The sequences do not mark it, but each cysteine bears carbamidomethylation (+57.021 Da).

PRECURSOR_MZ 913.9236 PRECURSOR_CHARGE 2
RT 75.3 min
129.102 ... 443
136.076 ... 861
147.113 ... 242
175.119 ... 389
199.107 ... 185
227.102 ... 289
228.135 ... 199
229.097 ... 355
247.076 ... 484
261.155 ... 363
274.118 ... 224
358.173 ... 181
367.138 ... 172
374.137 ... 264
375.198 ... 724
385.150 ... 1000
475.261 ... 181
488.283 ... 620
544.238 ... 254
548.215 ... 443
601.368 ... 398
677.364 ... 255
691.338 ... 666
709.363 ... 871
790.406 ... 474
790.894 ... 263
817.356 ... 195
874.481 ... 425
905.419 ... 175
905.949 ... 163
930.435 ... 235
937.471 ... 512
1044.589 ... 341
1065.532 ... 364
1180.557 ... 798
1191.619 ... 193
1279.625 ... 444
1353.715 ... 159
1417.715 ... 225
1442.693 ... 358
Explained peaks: 709.363 = y12²⁺, 136.076 = Y immonium, 375.198 = y3, 488.283 = y4, 247.076 = b2, 129.102 = y1-H2O, 874.481 = y7, 601.368 = y5, 261.155 = y2, 1044.589 = y9, 227.102 = internal-PE, 374.137 = internal-PEM[Oxidation], 790.894 = y13²⁺, 677.364 = y12-CH4SO²⁺, 147.113 = y1, 1417.715 = y12, 228.135 = internal-IN, 1191.619 = y10, 199.107 = internal-PE-CO, 358.173 = y3-NH3, 905.419 = precursor-NH3²⁺, 1353.715 = y12-CH4SO
Ranking:
1. MDYPEM[Oxidation]GICIIINNK	high
Molecular formula: C78H127N19O25S3
Calculated monoisotopic mass: 1825.8413 Da
Share of listed intensity explained: 53%
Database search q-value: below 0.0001
Protein: Caspase-3 (Casp3, P70677)
Location: 39-53
Species: Mus musculus
Measured neutral mass: 1825.833 Da
Order not fixed by the main ion series: M1-D2, P4-E5, G7-I8, C9-I10

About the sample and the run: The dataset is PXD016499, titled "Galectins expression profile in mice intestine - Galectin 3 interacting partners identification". The material is from Mus musculus. Protein cleavage by trypsin. The experiment used HCD for fragmentation.